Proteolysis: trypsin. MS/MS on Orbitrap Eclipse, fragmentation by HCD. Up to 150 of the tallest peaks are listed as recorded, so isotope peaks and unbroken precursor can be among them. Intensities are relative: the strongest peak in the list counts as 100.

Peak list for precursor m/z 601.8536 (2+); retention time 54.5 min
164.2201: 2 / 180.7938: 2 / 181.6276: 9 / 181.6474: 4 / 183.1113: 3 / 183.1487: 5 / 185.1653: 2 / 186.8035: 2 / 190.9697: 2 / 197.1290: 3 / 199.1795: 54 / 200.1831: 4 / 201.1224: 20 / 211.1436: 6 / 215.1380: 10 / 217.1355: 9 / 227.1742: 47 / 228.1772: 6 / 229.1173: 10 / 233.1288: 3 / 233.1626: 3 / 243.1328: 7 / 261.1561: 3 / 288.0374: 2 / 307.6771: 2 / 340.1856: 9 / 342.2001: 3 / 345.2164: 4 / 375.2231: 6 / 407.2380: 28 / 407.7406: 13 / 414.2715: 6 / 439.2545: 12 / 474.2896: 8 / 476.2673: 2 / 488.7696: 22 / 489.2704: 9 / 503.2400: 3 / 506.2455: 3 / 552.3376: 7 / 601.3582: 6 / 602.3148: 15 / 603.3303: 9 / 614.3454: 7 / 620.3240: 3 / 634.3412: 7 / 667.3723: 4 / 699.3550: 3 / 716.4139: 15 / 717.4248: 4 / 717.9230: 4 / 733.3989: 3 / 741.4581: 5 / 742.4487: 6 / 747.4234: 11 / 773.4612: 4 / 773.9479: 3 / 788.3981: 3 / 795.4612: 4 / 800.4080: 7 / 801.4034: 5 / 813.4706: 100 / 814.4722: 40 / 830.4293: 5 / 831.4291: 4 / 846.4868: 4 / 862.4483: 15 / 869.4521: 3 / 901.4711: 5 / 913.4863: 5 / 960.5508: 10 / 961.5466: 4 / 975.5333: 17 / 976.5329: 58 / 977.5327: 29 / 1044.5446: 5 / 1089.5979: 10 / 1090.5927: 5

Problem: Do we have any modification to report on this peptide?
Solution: No reportable modification.

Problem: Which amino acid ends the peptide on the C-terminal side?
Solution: K, that is, lysine.

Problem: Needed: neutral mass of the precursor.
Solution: Result 1201.693 Da; calc: (m/z − 1.00728) × 2.

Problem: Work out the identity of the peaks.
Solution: y3 (375.2231), y4 (474.2896), y6 (716.4139), y7 (813.4706), y7(2+) (407.2380), y8 (976.5329), y8(2+) (488.7696), b2 (227.1742), y7-H2O (795.4612), a2 (199.1795), internal-PL-CO (183.1487), internal-EV-CO (201.1224), internal-PL (211.1436), internal-LE-CO (215.1380), internal-EV (229.1173), internal-LE (243.1328), internal-PLE (340.1856), internal-LEV (342.2001), internal-PLEV (439.2545), internal-PLEVI (552.3376), a2 iso1 (200.1831), b2 iso1 (228.1772), y7(2+) iso1 (407.7406), y8(2+) iso1 (489.2704), y7 iso1 (814.4722), y8 iso1 (977.5327)

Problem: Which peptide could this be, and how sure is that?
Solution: LLYPLEVIDK
ID confidence: 0.99